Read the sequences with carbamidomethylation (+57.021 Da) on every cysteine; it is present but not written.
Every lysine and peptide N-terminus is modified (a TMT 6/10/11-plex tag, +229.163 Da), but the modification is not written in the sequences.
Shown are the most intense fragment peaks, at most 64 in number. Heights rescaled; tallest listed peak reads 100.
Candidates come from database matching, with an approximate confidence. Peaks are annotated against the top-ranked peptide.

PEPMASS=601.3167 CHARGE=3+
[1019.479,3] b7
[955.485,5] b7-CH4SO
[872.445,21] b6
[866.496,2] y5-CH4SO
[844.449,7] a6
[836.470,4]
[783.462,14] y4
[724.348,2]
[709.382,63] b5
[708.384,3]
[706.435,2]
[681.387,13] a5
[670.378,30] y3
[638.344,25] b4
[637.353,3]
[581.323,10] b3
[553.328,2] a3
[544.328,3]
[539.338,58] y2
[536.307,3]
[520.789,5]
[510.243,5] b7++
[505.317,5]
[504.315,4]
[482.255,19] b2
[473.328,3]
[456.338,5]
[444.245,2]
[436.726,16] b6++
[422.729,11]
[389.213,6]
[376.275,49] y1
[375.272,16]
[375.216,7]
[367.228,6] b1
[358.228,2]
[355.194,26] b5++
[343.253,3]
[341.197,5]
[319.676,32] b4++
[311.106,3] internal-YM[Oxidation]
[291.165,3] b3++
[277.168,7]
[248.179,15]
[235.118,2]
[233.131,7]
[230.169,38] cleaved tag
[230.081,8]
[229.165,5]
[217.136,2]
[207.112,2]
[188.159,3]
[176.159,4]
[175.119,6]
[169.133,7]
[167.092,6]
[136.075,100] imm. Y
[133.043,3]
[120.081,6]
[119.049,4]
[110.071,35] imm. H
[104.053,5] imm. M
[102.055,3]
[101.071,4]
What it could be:
1. HDVGAYM[Oxidation]LMYK (near certain)
Calculated mass: 1800.9308 Da
Error: -1.4 ppm
Matched intensity: 76%
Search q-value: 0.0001
Source protein: DNA-dependent protein kinase catalytic subunit (PRKDC, P78527)
Protein positions: 3850-3860
Protein's organism: Homo sapiens
Measured neutral mass: 1800.928 Da
Stretches of unproven order: none

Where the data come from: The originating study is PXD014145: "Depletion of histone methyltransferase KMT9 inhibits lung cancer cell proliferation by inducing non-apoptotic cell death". Taxon: Homo sapiens. Sample details: strain: A549; material: cells; time: 3 days after transfection; medium: DMEM with 10% fetal calf serum; mixed conditions: siControl and siKMT9alpha knock-down, 4 replicates each. Digestion protease: trypsin. Measured on Q Exactive (HCD).